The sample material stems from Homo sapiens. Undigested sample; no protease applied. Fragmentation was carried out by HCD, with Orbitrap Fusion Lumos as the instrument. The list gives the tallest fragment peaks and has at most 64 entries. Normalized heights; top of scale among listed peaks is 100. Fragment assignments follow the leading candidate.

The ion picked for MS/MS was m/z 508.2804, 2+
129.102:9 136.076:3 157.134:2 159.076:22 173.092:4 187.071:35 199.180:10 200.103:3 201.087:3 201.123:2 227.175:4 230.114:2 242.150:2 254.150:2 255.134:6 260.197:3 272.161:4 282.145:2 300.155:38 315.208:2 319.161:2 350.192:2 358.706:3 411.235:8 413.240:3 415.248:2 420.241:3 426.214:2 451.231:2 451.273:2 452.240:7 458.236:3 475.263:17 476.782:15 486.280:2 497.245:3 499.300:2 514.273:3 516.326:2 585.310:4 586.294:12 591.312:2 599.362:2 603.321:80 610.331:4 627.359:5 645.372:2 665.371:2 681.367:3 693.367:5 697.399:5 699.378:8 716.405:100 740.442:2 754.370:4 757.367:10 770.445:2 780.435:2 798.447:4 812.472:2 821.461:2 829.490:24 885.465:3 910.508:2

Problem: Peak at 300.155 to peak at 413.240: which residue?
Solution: The spacing comes out at 113.085. That corresponds to leucine or isoleucine (L/I), residue mass 113.084.

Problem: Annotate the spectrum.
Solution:
319.161,y3
475.263,y4
603.321,y5
716.405,y6
358.706,y6(2+)
829.490,y7
415.248,y7(2+)
187.071,b2
300.155,b3
413.240,b4
697.399,b6
798.447,b7
200.103,y2-18
201.087,y2-17
458.236,y4-17
585.310,y5-18
586.294,y5-17
699.378,y6-17
350.192,y6-17(2+)
282.145,b3-18
780.435,b7-18
159.076,a2
272.161,a3
199.180,int. LL-28
227.175,int. LL
230.114,int. TQ
242.150,int. LQ
499.300,int. LQRT
514.273,int. QRTQ

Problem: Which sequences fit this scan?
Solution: DALLQRTQA, 0.99